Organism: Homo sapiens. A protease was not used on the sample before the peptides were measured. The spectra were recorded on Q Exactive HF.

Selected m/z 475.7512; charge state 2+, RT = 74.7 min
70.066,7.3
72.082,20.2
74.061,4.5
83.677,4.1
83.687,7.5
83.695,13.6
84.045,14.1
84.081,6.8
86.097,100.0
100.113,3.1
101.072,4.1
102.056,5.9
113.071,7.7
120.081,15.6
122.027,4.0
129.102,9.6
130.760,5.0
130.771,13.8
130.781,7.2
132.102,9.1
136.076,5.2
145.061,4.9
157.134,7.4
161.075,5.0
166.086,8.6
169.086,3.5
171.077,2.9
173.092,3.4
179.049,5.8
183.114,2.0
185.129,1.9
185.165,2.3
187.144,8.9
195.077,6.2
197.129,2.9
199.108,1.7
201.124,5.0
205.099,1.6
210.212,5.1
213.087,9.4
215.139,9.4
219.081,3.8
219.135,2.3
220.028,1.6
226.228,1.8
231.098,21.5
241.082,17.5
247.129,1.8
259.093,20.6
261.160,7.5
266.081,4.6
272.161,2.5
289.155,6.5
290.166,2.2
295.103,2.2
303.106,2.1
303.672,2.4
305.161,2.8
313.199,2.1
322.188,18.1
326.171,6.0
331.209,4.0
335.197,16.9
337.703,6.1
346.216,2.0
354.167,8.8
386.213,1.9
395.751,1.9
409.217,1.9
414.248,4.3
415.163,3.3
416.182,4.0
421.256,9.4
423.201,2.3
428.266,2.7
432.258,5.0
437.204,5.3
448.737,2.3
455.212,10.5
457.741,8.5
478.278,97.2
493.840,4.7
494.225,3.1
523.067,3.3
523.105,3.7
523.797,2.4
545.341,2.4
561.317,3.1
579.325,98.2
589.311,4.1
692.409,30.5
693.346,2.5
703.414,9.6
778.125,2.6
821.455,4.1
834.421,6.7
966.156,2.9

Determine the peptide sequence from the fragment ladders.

The precursor ion (m/z 475.7512, charge 2+) has a neutral mass of 949.488 Da.

y series, C-terminal residue first, counted from water plus a proton (19.018):
y1 166.086: +147.068 = F
y2 322.188: +156.102 = R
y3 421.256: +99.068 = V
y4 478.278: +57.022 = G
y5 579.325: +101.047 = T
y6 692.409: +113.084 = L/I
y7 821.455: +129.046 = E
From the last y ion to the intact peptide (MH+): 129.04 = E

Matched peptide: EELTGVRF. Calculated mass: 949.487 Da. Note that the steps do not separate L from I.

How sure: 99%
Peak annotations: imm V at 72.082; imm T at 74.061; imm E-H2O at 84.045; imm L/I at 86.097; a1 at 102.056; imm F at 120.081; y1 at 166.086; internal LT-CO at 187.144; internal LT-H2O at 197.129; internal LT at 215.139; a2 at 231.098; b2-H2O at 241.082; b2 at 259.093; internal LTG at 272.161; y5^2 at 290.166; y2-NH3 at 305.161; internal GVR at 313.199; y2 at 322.188; y6-H2O^2 at 337.703; b3-H2O at 354.167; internal TGVR at 414.248; y3 at 421.256; b4-H2O at 455.212; y4 at 478.278; y5-H2O at 561.317; y5 at 579.325; y6 at 692.409; y7 at 821.455